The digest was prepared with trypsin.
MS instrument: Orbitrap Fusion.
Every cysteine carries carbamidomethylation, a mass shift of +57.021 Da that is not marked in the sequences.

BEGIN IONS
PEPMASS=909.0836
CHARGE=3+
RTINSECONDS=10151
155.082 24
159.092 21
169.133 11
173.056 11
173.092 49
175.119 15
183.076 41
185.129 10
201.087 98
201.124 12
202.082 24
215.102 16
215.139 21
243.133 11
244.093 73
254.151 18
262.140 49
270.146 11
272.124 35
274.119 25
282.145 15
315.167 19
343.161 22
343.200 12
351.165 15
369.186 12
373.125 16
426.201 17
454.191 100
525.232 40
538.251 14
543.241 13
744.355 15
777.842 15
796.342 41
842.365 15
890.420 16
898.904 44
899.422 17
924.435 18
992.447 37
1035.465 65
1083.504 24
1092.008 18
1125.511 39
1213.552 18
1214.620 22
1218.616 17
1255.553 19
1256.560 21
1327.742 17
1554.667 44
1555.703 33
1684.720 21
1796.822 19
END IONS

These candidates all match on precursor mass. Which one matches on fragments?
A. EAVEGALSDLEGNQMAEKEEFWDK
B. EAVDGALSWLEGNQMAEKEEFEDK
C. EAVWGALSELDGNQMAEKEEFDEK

Option B.

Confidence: 99%
Identified fragments: {"b5-H2O": 454.19, "b2": 201.09, "int. DGA": 244.09, "y17^2": 1035.47, "a2": 173.09, "y2": 262.14, "y15^2": 898.90, "y13": 1554.67, "y6": 796.34, "b2-H2O": 183.08, "b6-H2O": 525.23, "int. VDG": 272.12, "int. SW": 274.12, "y18-NH3^2": 1083.50, "int. AVDG": 343.16, "immonium W": 159.09, "y10+i": 1256.56, "int. LE-CO": 215.14, "y10": 1255.55, "y15": 1796.82, "y7": 924.44, "y18^2": 1092.01, "y21^2": 1213.55, "int. VD": 215.10, "y14^2": 842.37, "y13^2": 777.84, "b3-H2O": 282.15, "y4": 538.25, "b6": 543.24, "int. LS": 201.12, "int. LE": 243.13, "int. DG": 173.06, "int. AL": 185.13}